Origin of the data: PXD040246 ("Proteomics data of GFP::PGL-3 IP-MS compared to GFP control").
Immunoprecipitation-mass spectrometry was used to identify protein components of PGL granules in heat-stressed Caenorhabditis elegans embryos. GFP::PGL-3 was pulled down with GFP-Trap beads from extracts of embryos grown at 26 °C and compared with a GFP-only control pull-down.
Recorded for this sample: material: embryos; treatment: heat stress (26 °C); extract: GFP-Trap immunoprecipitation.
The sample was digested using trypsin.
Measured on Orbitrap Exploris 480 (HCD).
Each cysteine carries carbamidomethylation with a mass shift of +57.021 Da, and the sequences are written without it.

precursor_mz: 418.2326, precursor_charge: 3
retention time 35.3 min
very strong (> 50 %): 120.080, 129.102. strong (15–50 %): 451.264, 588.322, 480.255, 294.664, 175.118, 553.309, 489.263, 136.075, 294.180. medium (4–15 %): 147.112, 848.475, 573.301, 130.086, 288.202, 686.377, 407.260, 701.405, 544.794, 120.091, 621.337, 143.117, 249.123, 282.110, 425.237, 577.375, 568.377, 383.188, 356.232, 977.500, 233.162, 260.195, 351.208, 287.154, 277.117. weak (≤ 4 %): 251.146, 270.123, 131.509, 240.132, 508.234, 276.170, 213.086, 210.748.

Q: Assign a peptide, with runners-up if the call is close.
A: FKEFLHYIR, almost certain

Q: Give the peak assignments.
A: 175.118: y1, 288.202: y2, 451.264: y3, 588.322: y4, 294.664: y4^2, 701.405: y5, 351.208: y5^2, 848.475: y6, 489.263: y7^2, 553.309: y8^2, 276.170: b2, 480.255: y7-H2O^2, 544.794: y8-NH3^2, 249.123: internal EF-CO, 277.117: internal EF, 120.080: imm. F, 136.075: imm. Y

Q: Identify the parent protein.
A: G patch domain-containing protein 1 homolog (gpch-1, Q21827), residues 423 to 431.

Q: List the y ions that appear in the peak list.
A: y1, y2, y3, y4, y5, y6, y7 and y8.

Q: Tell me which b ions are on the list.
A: b2.

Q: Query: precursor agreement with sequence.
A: Error in ppm: -0.4 (calculated m/z 418.2328).